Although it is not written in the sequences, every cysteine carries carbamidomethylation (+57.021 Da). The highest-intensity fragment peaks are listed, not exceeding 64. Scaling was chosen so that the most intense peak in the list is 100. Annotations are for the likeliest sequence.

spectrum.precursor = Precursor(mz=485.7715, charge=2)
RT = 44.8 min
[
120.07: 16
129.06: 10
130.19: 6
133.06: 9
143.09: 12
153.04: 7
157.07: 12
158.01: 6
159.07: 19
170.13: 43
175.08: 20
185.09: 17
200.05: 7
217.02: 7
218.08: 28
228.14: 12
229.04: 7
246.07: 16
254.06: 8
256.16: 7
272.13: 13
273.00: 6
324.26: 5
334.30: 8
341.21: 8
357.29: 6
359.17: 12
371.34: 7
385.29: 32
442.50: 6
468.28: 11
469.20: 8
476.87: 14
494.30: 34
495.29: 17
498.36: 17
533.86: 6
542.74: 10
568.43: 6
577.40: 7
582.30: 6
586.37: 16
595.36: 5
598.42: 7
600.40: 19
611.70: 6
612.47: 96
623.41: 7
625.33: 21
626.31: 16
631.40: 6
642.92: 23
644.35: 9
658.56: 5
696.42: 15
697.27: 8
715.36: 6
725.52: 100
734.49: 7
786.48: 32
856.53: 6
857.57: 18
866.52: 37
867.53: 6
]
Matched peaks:
185.09	y(1)
272.13	y(2)
385.29	y(3)
498.36	y(4)
612.47	y(5)
725.52	y(6)
856.53	y(7)
246.07	b(2)
359.17	b(3)
586.37	b(5)
786.48	b(7)
595.36	y(5)-NH3
228.14	b(2)-H2O
341.21	b(3)-H2O
568.43	b(5)-H2O
218.08	a(2)
476.87	parent-H2O++
Matches: {"NMINIISR(+10)": "high, 99%"}
Modified residues: a heavy SILAC label on R8
Molecular formula: C34[13C]6H73N9[15N]4O12S
Calculated monoisotopic mass: 969.5305 Da
Precursor error: -2.1 ppm
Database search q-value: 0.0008
Protein match: Arginine--tRNA ligase, cytoplasmic (RARS1, P54136)
Position in protein: 72-79
Species: Homo sapiens

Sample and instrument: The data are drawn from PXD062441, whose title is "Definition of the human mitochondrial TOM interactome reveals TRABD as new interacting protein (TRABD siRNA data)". The sample is from Homo sapiens. Conditions of this sample: strain: HEK293 Flp-In T-REx; material: whole cell lysate; medium: SILAC DMEM high glucose with 10% dialyzed FBS; time: 72 h after siRNA transfection; silac mix: TRABD siRNA versus non-targeting siRNA. Protease: trypsin. Instrument and fragmentation method: Orbitrap Ascend, HCD. Low-resolution MS/MS; allow 0.5 m/z on fragment masses.